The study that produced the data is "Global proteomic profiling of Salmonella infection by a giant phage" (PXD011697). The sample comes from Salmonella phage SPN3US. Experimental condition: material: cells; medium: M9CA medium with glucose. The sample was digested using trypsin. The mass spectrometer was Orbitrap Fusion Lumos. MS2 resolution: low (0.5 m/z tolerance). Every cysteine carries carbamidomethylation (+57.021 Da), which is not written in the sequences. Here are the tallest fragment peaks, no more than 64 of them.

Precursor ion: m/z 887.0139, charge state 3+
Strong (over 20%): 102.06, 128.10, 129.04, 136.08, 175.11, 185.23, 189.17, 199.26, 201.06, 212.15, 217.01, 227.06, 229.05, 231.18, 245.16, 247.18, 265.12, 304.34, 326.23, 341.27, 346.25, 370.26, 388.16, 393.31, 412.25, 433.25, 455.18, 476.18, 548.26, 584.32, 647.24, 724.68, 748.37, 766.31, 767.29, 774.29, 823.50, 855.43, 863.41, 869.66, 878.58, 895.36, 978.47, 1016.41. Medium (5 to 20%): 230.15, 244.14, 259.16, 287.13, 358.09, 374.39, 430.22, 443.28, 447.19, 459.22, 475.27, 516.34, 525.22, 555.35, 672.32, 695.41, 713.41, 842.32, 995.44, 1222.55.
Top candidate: SEEPEVEEEYESDEDDTVDEER
ID confidence: 0.99
Monoisotopic mass: 2658.0100 Da; Cleavages seen: 11 of 21; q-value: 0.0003; Observed mass: 2658.020 Da; Residues whose order the peaks leave open: S1-E2, E5-S12, D13-E14
Fragment assignments: y1 = 175.11, y3 = 433.25, y4 = 548.26, y5 = 647.24, y6 = 748.37, y7 = 863.41, y8 = 978.47, y10 = 1222.55, b2 = 217.01, b3 = 346.25, b4 = 443.28, y2-NH3 = 287.13, a2 = 189.17, imm(Y) = 136.08